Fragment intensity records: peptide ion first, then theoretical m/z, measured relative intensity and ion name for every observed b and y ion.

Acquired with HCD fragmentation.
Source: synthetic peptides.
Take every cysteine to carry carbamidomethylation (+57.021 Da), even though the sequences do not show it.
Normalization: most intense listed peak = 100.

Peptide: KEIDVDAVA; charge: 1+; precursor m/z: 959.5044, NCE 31
[258.145,39] <b2>
[371.229,60] <b3>
[486.256,100] <b4>
[585.324,83] <b5>
[700.351,83] <b6>
[771.388,95] <b7>
[870.457,80] <b8>

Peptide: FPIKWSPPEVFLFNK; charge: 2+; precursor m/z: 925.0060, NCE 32
[147.113,8] <y1>
[245.128,43] <b2>
[261.156,24] <y2>
[358.213,19] <b3>
[408.224,22] <y3>
[486.307,19] <b4>
[521.308,14] <y4>
[541.787,6] <b9^2>
[545.800,4] <y9^2>
[591.321,18] <b10^2>
[664.856,11] <b11^2>
[668.377,18] <y5>
[672.387,16] <b5>
[721.398,3] <b12^2>
[746.403,13] <y12^2>
[759.419,23] <b6>
[767.445,7] <y6>
[851.472,6] <y14^2>
[851.953,1] <b14^2>
[856.472,2] <b7>
[896.488,3] <y7>
[993.540,12] <y8>
[1082.567,7] <b9>
[1090.593,100] <y9>
[1177.625,49] <y10>
[1181.635,12] <b10>
[1328.704,11] <b11>
[1363.704,38] <y11>
[1441.788,9] <b12>
[1491.799,13] <y12>
[1588.856,5] <b13>
[1604.884,9] <y13>

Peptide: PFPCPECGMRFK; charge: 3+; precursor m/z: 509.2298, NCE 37
[147.113,43] <y1>
[245.128,24] <b2>
[294.181,4] <y2>
[399.691,4] <y6^2>
[450.282,7] <y3>
[502.212,11] <b4>
[512.739,31] <y8^2>
[592.754,8] <y9^2>
[638.344,26] <y5>
[798.375,43] <y6>
[927.418,16] <y7>
[1024.470,100] <y8>
[1184.501,13] <y9>

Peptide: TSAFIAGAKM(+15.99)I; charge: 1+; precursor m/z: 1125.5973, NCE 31
[260.124,59] <b3>
[279.137,52] <y2>
[407.193,97] <b4>
[407.232,89] <y3>
[478.269,20] <y4>
[520.277,58] <b5>
[535.291,84] <y5>
[591.314,37] <b6>
[606.328,100] <y6>
[648.335,29] <b7>
[719.372,71] <b8>
[847.467,34] <b9>
[866.480,18] <y8>
[937.518,13] <y9>
[994.503,32] <b10>

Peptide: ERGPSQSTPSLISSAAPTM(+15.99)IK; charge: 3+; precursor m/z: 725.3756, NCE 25
[147.113,2] <y1>
[260.197,1] <y2>
[303.170,2] <y5^2>
[422.201,2] <b8^2>
[461.239,2] <y9^2>
[514.244,11] <b10^2>
[517.781,5] <y10^2>
[570.786,39] <b11^2>
[605.333,76] <y5>
[627.328,38] <b12^2>
[655.316,5] <b6>
[666.366,18] <y13^2>
[670.844,27] <b13^2>
[676.370,64] <y6>
[714.360,7] <b14^2>
[742.348,2] <b7>
[747.407,41] <y7>
[749.878,13] <b15^2>
[785.397,18] <b16^2>
[824.435,2] <y16^2>
[834.439,40] <y8>
[843.396,36] <b8>
[921.471,100] <y9>
[1027.480,8] <b10>
[1034.555,23] <y10>
[1140.564,36] <b11>
[1253.648,9] <b12>
[1331.724,9] <y13>

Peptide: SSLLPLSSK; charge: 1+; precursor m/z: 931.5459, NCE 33
[147.113,3] <y1>
[175.071,2] <b2>
[234.145,5] <y2>
[288.155,25] <b3>
[321.177,28] <y3>
[401.239,6] <b4>
[434.261,6] <y4>
[498.292,5] <b5>
[531.314,100] <y5>
[611.376,1] <b6>
[644.398,8] <y6>
[757.482,1] <y7>

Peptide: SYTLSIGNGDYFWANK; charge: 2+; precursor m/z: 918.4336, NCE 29
[147.113,7] <y1>
[251.103,35] <b2>
[261.156,14] <y2>
[332.193,27] <y3>
[352.150,47] <b3>
[518.272,28] <y4>
[665.341,11] <y5>
[665.350,11] <b6>
[828.404,10] <y6>
[1000.452,13] <y8>
[1114.495,28] <y9>
[1171.517,100] <y10>
[1171.527,100] <b11>
[1284.601,25] <y11>
[1371.633,40] <y12>

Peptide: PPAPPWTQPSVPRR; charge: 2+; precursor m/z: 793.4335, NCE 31
[175.119,64] <y1>
[195.113,9] <b2>
[266.150,19] <b3>
[363.203,10] <b4>
[428.273,9] <y3>
[563.809,1] <y9^2>
[612.336,6] <y10^2>
[646.335,2] <b6>
[660.862,100] <y11^2>
[696.381,41] <y12^2>
[706.378,13] <b13^2>
[711.426,14] <y6>
[744.907,51] <y13^2>
[747.382,4] <b7>
[839.485,4] <y7>
[875.441,5] <b8>
[940.532,5] <y8>
[1059.526,1] <b10>
[1126.612,1] <y9>
[1158.594,4] <b11>
[1223.664,9] <y10>
[1320.717,11] <y11>
[1391.754,4] <y12>
[1411.748,30] <b13>
[1488.807,2] <y13>

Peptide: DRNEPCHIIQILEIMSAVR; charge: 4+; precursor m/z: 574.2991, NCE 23
[175.119,2] <y1>
[216.632,2] <y4^2>
[274.187,5] <y2>
[282.152,12] <y5^2>
[338.694,15] <y6^2>
[345.224,10] <y3>
[403.215,5] <y7^2>
[421.868,8] <b10^3>
[432.257,56] <y4>
[459.563,7] <b11^3>
[459.758,3] <y8^2>
[497.258,22] <b12^3>
[511.727,1] <b8^2>
[515.221,1] <b4>
[540.272,21] <b13^3>
[563.297,58] <y5>
[568.269,2] <b9^2>
[577.966,13] <b14^3>
[621.647,4] <b15^3>
[632.299,38] <b10^2>
[650.657,4] <b16^3>
[676.381,23] <y6>
[688.841,84] <b11^2>
[745.383,28] <b12^2>
[805.424,31] <y7>
[809.904,100] <b13^2>
[866.446,34] <b14^2>
[918.508,2] <y8>
[931.966,2] <b15^2>

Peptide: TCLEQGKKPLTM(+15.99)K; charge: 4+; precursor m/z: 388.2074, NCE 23
[147.113,3] <y1>
[262.086,17] <b2>
[303.170,10] <y5^2>
[349.539,2] <y9^3>
[367.217,4] <y6^2>
[375.170,3] <b3>
[392.553,5] <y10^3>
[395.196,4] <y3>
[430.248,100] <y11^3>
[459.776,10] <y8^2>
[468.572,2] <b12^3>
[483.592,67] <y12^3>
[504.212,4] <b4>
[523.805,7] <y9^2>
[588.326,11] <y10^2>
[605.333,7] <y5>
[644.868,2] <y11^2>

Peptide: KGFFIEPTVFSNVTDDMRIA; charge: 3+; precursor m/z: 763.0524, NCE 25
[186.124,3] <b2>
[203.139,6] <y2>
[333.192,1] <b3>
[359.240,7] <y3>
[411.195,2] <y7^2>
[460.747,3] <b8^2>
[480.261,2] <b4>
[490.281,10] <y4>
[510.282,7] <b9^2>
[517.750,2] <y9^2>
[561.266,2] <y10^2>
[583.816,14] <b10^2>
[593.345,7] <b5>
[605.308,11] <y5>
[627.332,10] <b11^2>
[634.801,4] <y11^2>
[684.353,9] <b12^2>
[720.334,26] <y6>
[722.387,14] <b6>
[733.888,36] <b13^2>
[783.385,3] <y14^2>
[784.411,8] <b14^2>
[821.382,100] <y7>
[847.906,1] <y15^2>
[899.438,1] <b16^2>
[920.451,20] <y8>
[1019.556,36] <b9>
[1034.494,10] <y9>
[1043.009,9] <b18^2>
[1099.551,2] <b19^2>
[1121.526,9] <y10>
[1166.625,10] <b10>
[1253.656,4] <b11>
[1268.594,3] <y11>
[1367.699,4] <b12>

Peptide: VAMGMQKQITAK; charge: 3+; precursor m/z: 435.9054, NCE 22
[147.113,2] <y1>
[171.113,17] <b2>
[218.150,2] <y2>
[302.153,1] <b3>
[319.198,2] <y3>
[344.721,1] <y6^2>
[359.175,1] <b4>
[408.751,1] <y7^2>
[432.282,1] <y4>
[474.271,2] <y8^2>
[490.215,1] <b5>
[494.259,1] <b9^2>
[502.781,19] <y9^2>
[560.340,2] <y5>
[568.302,100] <y10^2>
[603.820,89] <y11^2>
[618.274,1] <b6>
[688.435,2] <y6>
[816.494,1] <y7>
[874.427,1] <b8>
[947.534,1] <y8>
[1004.556,1] <y9>

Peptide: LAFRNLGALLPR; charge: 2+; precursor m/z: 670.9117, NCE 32
[175.119,55] <y1>
[185.128,22] <b2>
[272.172,94] <y2>
[332.197,6] <b3>
[385.256,25] <y3>
[422.245,10] <b8^2>
[478.787,9] <b9^2>
[488.298,31] <b4>
[498.340,17] <y4>
[505.317,19] <y9^2>
[569.377,9] <y5>
[578.851,11] <y10^2>
[602.341,11] <b5>
[614.370,7] <y11^2>
[626.398,92] <y6>
[715.425,6] <b6>
[739.482,51] <y7>
[772.446,10] <b7>
[843.484,55] <b8>
[853.525,88] <y8>
[956.568,83] <b9>
[1069.652,100] <b10>
[1166.704,20] <b11>

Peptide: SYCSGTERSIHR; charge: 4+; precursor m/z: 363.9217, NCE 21
[175.119,12] <y1>
[251.103,10] <b2>
[312.178,4] <y2>
[319.174,3] <y8^3>
[348.184,15] <y9^3>
[399.222,12] <y6^2>
[401.528,100] <y10^3>
[449.746,16] <y7^2>
[455.882,12] <y11^3>
[478.257,53] <y8^2>
[521.773,66] <y9^2>
[601.788,13] <y10^2>